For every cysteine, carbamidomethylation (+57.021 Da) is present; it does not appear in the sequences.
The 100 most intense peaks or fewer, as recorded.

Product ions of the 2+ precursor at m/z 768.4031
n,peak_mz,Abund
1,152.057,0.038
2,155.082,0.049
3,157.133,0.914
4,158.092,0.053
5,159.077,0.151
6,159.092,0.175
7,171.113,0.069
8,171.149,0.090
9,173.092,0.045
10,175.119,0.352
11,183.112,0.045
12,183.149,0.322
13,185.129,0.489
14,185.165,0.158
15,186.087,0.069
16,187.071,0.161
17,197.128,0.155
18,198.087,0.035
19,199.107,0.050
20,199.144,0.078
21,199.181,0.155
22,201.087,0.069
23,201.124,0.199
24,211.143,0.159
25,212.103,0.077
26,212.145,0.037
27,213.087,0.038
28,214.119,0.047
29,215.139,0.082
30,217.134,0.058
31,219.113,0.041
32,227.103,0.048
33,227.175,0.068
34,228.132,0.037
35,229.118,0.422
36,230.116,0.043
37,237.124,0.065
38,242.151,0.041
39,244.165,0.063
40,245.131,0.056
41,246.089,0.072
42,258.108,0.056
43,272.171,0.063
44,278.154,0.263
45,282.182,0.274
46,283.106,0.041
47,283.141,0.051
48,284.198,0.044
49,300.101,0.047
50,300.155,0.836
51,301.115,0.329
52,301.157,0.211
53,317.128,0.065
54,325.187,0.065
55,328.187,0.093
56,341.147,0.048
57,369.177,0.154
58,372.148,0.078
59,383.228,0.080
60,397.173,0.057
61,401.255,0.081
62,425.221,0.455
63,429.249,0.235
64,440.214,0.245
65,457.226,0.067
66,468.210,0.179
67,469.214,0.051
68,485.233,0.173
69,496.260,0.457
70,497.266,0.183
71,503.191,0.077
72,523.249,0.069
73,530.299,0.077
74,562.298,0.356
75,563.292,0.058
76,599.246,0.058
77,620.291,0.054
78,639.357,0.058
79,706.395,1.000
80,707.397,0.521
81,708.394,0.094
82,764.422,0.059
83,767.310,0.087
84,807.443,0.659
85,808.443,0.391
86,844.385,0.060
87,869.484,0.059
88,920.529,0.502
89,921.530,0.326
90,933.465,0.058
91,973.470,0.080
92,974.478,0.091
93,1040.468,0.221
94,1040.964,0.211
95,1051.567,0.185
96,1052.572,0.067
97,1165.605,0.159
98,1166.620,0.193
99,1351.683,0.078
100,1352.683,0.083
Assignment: ALDANMLTPIAFMK (confidence 99%)
Chemical formula: C69H114N16O19S2
Calculated monoisotopic mass: 1534.7888 Da
Mass error: +1.9 ppm
Intensity explained: 69%
Bond coverage: 10 of 13
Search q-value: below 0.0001
Taxon: Ruegeria pomeroyi
Precursor neutral mass: 1534.792 Da
Order taken from the database: A1-L2, P9-I10, M13-K14
Ions assigned: 706.395 y6; 157.133 a2; 300.155 b3; 807.443 y7; 707.397 y6 13C; 920.529 y8; 185.129 b2; 496.260 y4; 425.221 y3; 229.118 int. LD; 808.443 y7 13C; 301.115 int. DAN; 921.530 y8 13C; 183.149 int. PI-CO; 282.182 int. PIA; 278.154 y2; 429.249 int. PIAF; 301.157 b3 13C; 201.124 int. LD-CO; 1051.567 y9; 497.266 y4 13C; 468.210 b5-NH3; 485.233 b5; 187.071 int. DA; 1165.605 y10; 211.143 int. PI; 197.128 int. LT-H2O; 159.077 int. DA-CO; 1352.683 y12 13C; 215.139 int. LT; 383.228 int. TPIA; 1351.683 y12; 246.089 int. NM; 186.087 int. AN; 171.113 int. TP-CO; 1052.572 y9 13C; 317.128 int. ANM; 599.246 b6-NH3; 245.131 int. ML; 158.092 int. AN-CO; 469.214 b5-NH3 13C; 199.107 int. TP; 219.113 int. AF; 212.145 int. PI 13C

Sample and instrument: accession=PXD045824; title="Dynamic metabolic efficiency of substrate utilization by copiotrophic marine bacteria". Species in the dataset: Alteromonas macleodii and Ruegeria pomeroyi DSS-3. Recorded for this sample: strain: DSS-3; material: cells; medium: acetate. Proteins were digested with trypsin. Data acquired on Orbitrap Fusion.